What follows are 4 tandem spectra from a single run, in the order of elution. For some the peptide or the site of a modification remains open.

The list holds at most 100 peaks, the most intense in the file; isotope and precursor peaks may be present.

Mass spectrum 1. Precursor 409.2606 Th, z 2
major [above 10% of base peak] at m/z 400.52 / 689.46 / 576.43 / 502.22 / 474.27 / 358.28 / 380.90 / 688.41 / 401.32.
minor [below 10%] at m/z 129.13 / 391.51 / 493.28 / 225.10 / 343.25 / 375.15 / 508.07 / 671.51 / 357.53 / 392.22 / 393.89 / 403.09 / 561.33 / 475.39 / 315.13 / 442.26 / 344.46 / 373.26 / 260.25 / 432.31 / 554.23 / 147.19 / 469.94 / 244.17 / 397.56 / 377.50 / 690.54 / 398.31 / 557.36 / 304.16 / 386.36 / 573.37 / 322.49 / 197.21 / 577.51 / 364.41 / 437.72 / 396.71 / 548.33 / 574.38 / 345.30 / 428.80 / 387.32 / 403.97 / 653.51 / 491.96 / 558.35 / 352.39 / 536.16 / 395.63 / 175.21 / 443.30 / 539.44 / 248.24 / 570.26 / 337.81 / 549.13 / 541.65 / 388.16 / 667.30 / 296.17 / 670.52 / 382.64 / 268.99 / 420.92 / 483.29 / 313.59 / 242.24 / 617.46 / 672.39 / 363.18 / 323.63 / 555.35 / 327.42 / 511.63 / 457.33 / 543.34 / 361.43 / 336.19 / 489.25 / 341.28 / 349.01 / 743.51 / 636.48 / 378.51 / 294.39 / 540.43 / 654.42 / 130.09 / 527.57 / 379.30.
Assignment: KLSQLTK
Confidence: favoured
Alternatives: QITSKIK, outside chance
Another sequence also explains some of the peaks.
Measured neutral mass: 816.507 Da
Peaks accounted for, taking the likeliest candidate: 400.52: precursor-H2O++, 689.46: y6+, 576.43: y5+, 129.13: y1-H2O+, 225.10: b2-NH3+, 343.25: y3-H2O+, 147.19: y1+, 690.54: y6+ isotope, 577.51: y5+ isotope, 653.51: b6-H2O+

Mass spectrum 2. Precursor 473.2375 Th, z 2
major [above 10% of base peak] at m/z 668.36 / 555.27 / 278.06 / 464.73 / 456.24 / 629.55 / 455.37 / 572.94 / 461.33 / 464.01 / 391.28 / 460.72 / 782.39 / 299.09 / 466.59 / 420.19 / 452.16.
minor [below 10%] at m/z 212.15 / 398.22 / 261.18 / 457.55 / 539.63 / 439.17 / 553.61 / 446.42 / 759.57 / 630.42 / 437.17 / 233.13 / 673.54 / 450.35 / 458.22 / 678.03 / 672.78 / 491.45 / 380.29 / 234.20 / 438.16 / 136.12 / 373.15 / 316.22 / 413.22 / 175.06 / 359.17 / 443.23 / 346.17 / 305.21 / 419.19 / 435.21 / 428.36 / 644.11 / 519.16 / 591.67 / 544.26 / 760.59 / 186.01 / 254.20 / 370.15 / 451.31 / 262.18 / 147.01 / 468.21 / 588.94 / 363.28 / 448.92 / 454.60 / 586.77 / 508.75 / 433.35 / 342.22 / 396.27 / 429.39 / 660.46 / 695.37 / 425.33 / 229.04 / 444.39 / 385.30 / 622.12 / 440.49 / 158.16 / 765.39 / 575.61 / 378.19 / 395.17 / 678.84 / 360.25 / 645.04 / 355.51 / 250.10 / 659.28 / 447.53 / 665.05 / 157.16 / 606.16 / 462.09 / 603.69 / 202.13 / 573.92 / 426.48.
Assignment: YNISYASK
Confidence: secure
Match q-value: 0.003 | Measured neutral mass: 944.460 Da
Peaks accounted for: 668.36: y6+, 555.27: y5+, 278.06: b2+, 391.28: b3+, 782.39: y7+, 261.18: b2-NH3+, 373.15: b3-H2O+, 305.21: y3+, 147.01: y1+, 468.21: y4+, 363.28: a3+, 765.39: y7-NH3+, 250.10: a2+

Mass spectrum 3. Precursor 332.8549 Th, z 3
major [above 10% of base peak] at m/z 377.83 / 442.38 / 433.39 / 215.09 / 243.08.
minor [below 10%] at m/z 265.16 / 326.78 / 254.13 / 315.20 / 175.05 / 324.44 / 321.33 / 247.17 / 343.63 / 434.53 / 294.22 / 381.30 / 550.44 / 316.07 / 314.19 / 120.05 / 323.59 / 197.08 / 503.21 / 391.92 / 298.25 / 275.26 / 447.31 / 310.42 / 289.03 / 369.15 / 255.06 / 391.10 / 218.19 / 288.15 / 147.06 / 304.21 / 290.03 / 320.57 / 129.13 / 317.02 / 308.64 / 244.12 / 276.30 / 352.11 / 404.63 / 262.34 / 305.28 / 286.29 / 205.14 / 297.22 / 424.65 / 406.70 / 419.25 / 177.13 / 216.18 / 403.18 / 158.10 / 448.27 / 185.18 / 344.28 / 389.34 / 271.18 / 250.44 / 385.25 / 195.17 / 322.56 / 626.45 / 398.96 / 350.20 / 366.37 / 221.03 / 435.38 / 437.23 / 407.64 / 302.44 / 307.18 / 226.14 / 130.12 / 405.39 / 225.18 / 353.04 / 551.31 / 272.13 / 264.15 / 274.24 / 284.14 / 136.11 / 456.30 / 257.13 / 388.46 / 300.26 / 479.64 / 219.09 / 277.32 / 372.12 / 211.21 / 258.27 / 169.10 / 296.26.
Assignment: LEGFFQKK
Confidence: favoured
Measured neutral mass: 995.543 Da
Peaks accounted for: 377.83: y6++, 442.38: y7++, 433.39: y7-H2O++, 215.09: a2+ or b4-H2O++, 243.08: b2+, 550.44: y4+, 551.31: y4+ isotope

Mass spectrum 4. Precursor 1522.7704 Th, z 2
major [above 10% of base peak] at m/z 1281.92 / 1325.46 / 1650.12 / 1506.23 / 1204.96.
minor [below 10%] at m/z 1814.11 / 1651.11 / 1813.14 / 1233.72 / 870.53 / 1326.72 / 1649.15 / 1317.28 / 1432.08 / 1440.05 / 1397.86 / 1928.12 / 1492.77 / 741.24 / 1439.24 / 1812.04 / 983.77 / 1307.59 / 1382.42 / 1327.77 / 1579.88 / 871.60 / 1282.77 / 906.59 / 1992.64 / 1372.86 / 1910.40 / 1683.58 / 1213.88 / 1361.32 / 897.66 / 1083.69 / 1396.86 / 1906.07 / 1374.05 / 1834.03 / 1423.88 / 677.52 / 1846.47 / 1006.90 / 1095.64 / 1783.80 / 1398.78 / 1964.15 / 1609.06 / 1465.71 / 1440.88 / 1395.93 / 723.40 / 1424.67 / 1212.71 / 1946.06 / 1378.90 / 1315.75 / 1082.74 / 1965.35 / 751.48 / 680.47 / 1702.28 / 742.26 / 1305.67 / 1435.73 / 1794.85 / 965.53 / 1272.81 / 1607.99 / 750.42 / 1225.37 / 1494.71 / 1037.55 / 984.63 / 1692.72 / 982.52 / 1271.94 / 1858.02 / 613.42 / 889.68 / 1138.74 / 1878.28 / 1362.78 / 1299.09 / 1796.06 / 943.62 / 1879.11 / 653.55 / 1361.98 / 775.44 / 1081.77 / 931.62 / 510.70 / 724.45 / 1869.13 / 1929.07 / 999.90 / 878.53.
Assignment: AIVISPGPGNPDDYPILNEVLEQFYQR
Confidence: probable
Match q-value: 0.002 | Measured neutral mass: 3043.526 Da
Peaks accounted for: 1233.72: b13+, 870.53: y6+, 1649.15: y13+, 741.24: y5+, 1812.04: y14+, 983.77: y7+, 1307.59: y10-H2O+, 871.60: y6+ isotope, 906.59: b10+, 897.66: y14-H2O++, 1396.86: b14+, 742.26: y5+ isotope, 984.63: y7+ isotope

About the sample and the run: Source organism: Staphylococcus aureus subsp. aureus str. Newman. Cleaved with trypsin. MS/MS fragmentation: CID. Expect fragment mass errors of up to 0.5 m/z.